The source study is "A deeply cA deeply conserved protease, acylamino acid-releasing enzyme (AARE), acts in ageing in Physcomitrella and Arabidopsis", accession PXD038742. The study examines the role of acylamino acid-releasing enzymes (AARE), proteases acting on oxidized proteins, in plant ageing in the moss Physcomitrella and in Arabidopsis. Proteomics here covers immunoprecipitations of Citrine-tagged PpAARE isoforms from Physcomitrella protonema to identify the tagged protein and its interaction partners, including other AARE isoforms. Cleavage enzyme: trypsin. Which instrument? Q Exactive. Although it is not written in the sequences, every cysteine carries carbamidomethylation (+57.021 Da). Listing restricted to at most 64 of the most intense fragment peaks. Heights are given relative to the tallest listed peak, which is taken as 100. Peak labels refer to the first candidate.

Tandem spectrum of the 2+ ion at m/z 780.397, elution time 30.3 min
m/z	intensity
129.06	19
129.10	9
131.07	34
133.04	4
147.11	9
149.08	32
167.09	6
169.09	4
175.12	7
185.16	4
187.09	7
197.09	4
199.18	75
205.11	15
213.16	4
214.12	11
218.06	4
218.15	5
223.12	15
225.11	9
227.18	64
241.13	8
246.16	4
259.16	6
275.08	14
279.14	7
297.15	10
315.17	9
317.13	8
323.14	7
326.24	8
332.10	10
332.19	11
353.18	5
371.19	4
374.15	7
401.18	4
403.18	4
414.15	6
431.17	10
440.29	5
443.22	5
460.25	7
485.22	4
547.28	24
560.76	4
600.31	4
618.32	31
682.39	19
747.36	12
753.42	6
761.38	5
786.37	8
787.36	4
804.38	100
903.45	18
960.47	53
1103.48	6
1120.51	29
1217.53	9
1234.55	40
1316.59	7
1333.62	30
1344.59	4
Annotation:
y8	804.38
a2	199.18
b2	227.18
y10	960.47
y12	1234.55
y6	618.32
y13	1333.62
y11	1120.51
y5	547.28
y9	903.45
internal-NC	275.08
y7	747.36
y3	332.19
internal-VN	214.12
internal-VNCG	431.17
internal-NCG	332.10
y1-H2O	129.10
y3-NH3	315.17
y12-NH3	1217.53
y1	147.11
internal-CGV	317.13
y8-H2O	786.37
b3	326.24
y4	460.25
internal-VNC	374.15
y13-NH3	1316.59
y11-NH3	1103.48
y4-NH3	443.22
b4	440.29
y2	218.15
b5	600.31
C(cam) immonium	133.04
y11^2	560.76
internal-IV-CO	185.16
internal-ASQN	401.18
internal-CG	218.06
y8-NH3	787.36
internal-IV	213.16
Interpretation: IIVNCGVGEASQNAK
Estimated confidence: 99%
PTMs: only the fixed ones
Intensity explained: 73%
Neutral mass: 1558.779 Da
Residues the ladder does not order: none